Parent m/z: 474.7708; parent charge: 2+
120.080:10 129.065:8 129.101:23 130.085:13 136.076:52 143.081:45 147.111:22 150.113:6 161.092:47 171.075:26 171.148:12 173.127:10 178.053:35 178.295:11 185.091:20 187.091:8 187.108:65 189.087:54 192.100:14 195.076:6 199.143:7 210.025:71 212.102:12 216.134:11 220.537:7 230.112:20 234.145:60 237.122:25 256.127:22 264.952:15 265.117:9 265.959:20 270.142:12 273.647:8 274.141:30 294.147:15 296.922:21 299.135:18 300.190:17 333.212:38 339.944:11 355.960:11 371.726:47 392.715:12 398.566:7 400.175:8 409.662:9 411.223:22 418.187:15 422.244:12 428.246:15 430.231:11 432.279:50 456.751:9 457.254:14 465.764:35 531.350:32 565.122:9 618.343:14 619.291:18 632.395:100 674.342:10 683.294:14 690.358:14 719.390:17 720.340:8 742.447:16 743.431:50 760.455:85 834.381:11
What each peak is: 147.11 [y1 +K]; 234.15 [y2 +S]; 333.21 [y3 +V]; 432.28 [y4 +V]; 531.35 [y5 +V]; 632.40 [y6 +T]; 760.46 [y7 +Q]; 189.09 [b2 +ST]; 418.19 [b4 +QT]; 129.10 [y1-H2O]; 130.09 [y1-NH3]; 216.13 [y2-H2O]; 742.45 [y7-H2O]; 743.43 [y7-NH3]; 371.73 [y7-H2O^2+]; 422.24 [y8-H2O^2+]; 171.08 [b2-H2O]; 299.14 [b3-H2O]; 400.18 [b4-H2O]; 161.09 [a2]; 465.76 [p-H2O^2+]; 171.15 [internal VV-CO]; 187.11 [internal VS]; 199.14 [internal VV]; 212.10 [internal TQ-H2O]; 230.11 [internal TQ]; 300.19 [internal TVV]; 428.25 [internal QTVV]; 430.23 [internal TQTV]
Best match: STQTVVVSK
ID confidence: confident
PTMs: none
Calculated monoisotopic mass: 947.5288 Da
Precursor error: -1.8 ppm
Share of listed intensity explained: 57%
Bonds covered: 7 of 8
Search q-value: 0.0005
Precursor neutral mass: 947.527 Da
Order not shown by the fragments: S1-T2

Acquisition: Digestion of the proteins employed trypsin. Run on LTQ Orbitrap Elite, fragmented with HCD.